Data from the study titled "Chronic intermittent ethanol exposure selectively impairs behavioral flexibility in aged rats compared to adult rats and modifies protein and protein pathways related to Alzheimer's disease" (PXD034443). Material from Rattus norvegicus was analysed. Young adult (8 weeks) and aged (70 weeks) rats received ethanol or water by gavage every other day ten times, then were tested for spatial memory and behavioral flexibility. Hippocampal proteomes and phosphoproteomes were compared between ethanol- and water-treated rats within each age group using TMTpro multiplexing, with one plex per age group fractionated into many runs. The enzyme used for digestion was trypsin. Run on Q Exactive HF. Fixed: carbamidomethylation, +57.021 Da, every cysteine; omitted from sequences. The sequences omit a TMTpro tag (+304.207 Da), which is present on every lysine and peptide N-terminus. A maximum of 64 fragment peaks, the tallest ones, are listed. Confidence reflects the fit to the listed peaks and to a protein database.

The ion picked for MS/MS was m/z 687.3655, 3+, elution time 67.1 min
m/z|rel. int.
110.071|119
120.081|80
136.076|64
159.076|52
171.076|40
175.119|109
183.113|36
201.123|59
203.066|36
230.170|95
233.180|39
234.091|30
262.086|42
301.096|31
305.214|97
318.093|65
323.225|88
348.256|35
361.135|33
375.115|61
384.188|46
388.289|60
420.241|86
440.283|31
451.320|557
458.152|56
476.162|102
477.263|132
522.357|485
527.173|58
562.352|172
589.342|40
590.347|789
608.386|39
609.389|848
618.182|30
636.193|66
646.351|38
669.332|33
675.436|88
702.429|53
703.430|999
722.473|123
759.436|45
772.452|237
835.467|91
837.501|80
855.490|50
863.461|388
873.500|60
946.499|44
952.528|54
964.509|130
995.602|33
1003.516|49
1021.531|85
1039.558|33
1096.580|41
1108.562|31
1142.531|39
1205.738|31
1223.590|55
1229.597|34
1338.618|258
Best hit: DGLLCTGSDDLSAK - 99%
Modifications: only the fixed ones
Chemical formula: C74[13C]14H148N18[15N]4O31S
Calculated monoisotopic mass: 2059.0753 Da
Explained intensity: 77%
Bond coverage: 13 of 13
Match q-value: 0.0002
Precursor neutral mass: 2059.075 Da
Residues whose order the peaks leave open: none
Peak assignments:
b4+	703.43
y3+	609.39
b3+	590.35
y1+	451.32
y2+	522.36
b5+	863.46
b10+	1338.62
a3+	562.35
b2+	477.26
b6+	964.51
y4+	722.47
whole tag	305.21
a5+	835.47
a4+	675.44
b1+	420.24
b7+	1021.53
y5+	837.50
SDD internal	318.09
GSDD internal	375.12
LS internal	201.12
b9+	1223.59
y6+	952.53
TG internal	159.08
b7-H2O+	1003.52
b6-H2O+	946.50
CT internal	262.09
y8+	1096.58
LS-H2O internal	183.11
SD internal	203.07
y7+	1039.56
TGSD internal	361.14
b8+	1108.56
CT-CO internal	234.09